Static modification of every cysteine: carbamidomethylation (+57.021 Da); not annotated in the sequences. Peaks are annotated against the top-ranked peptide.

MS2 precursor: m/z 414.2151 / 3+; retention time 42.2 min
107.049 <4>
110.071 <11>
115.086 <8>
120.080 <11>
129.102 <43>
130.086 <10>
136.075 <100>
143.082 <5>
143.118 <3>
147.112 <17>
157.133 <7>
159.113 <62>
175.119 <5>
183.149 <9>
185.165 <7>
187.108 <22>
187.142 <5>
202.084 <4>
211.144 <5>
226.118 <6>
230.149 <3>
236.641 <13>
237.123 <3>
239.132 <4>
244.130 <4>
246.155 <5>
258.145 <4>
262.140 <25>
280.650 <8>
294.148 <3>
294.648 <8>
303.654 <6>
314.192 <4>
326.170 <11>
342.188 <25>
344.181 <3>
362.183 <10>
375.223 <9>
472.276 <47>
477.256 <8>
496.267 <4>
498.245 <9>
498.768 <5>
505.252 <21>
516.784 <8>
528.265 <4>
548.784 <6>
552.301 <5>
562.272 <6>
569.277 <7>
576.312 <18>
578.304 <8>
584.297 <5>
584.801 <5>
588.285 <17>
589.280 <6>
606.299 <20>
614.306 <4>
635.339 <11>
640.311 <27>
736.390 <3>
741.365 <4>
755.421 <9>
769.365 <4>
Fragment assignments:
147.112	y1+
262.140	y2+
375.223	y3+
472.276	y4+
236.641	y4++
635.339	y5+
736.390	y6+
362.183	y9+++
342.188	b3+
505.252	b4+
606.299	b5+
303.654	b5++
769.365	b6+
129.102	y1-H2O+
130.086	y1-NH3+
244.130	y2-H2O+
588.285	b5-H2O+
294.648	b5-H2O++
314.192	a3+
477.256	a4+
578.304	a5+
741.365	a6+
183.149	int. PL-CO
211.144	int. PL
326.170	int. PLD
136.075	Imm-Y
First choice: RGQYTYPLDK
Conf.: almost certain, 99%
Modified residues: none
Elemental formula: C56H85N15O17
Bond coverage: 8 of 9
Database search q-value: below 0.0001
Order not shown by the fragments: G2-Q3

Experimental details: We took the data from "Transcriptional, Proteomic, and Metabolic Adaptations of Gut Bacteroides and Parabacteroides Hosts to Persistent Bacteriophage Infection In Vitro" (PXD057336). enzyme=trypsin. Instrument: Orbitrap Exploris 480; fragmentation: HCD.